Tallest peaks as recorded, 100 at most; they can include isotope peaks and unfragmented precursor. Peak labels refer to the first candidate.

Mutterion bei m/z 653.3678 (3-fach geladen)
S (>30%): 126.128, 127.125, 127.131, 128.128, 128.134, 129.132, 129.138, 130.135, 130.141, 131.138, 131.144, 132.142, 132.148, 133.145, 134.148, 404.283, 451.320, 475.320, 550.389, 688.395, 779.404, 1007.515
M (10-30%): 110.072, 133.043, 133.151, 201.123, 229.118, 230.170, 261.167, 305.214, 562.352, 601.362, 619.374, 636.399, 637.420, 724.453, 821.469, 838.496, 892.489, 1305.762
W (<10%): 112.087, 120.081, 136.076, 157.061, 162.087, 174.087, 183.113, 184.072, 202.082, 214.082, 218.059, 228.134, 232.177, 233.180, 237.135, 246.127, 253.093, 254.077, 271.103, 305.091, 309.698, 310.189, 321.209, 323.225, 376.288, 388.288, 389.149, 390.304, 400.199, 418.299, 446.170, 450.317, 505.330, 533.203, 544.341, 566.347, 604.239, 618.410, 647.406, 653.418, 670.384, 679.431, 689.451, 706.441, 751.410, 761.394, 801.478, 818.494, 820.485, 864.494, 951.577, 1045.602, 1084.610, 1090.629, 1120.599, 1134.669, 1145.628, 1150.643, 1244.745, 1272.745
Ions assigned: y1 at 451.32 | y2 at 550.39 | y3 at 637.42 | y4 at 724.45 | y5 at 838.50 | y6 at 951.58 | b1 at 404.28 | b2 at 475.32 | b3 at 562.35 | b4 at 619.37 | b5 at 779.40 | b6 at 892.49 | b7 at 1007.52 | b8 at 1120.60 | y4-H2O at 706.44 | y5-H2O at 820.49 | y5-NH3 at 821.47 | b3-H2O at 544.34 | b4-H2O at 601.36 | b5-H2O at 761.39 | a1 at 376.29 | a5 at 751.41 | a6 at 864.49 | NS-CO internal at 174.09 | NS-H2O internal at 184.07 | LD-CO internal at 201.12 | NS internal at 202.08 | GC[+57.0215] internal at 218.06 | IN internal at 228.13 | LD internal at 229.12 | SGC[+57.0215] internal at 305.09 | C[+57.0215]LD internal at 389.15 | GC[+57.0215]LD internal at 446.17 | Imm-C(cam) at 133.04 | tag ion at 305.21 | reporter at 126.13 | reporter at 127.13 | reporter at 127.13 | reporter at 128.13 | reporter at 128.13 | reporter at 129.13 | reporter at 129.14 | reporter at 130.14 | reporter at 130.14 | reporter at 131.14 | reporter at 131.14 | reporter at 132.14 | reporter at 132.15 | reporter at 133.15 | reporter at 133.15 | reporter at 134.15
Rank 1: [+304.2071]-VASGC[+57.0215]LDINSSVK[+304.2071]
Reliability: 99%
Theoretical neutral mass: 1957.0800 Da; Precursor error: +0.8 ppm; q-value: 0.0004; Species: Python bivittatus; Observed mass: 1957.082 Da; Stretches of unproven order: none

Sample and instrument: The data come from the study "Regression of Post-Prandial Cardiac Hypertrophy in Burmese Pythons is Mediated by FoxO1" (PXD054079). Biological source: Python bivittatus. Conditions of this sample: material: heart ventricle tissue; mixed: pooled feeding timepoints (TMT multiplex). The digest was prepared with trypsin. The data come from Q Exactive HF-X. Multiply charged fragments may be listed at their singly charged m/z, since the data were charge-deconvoluted.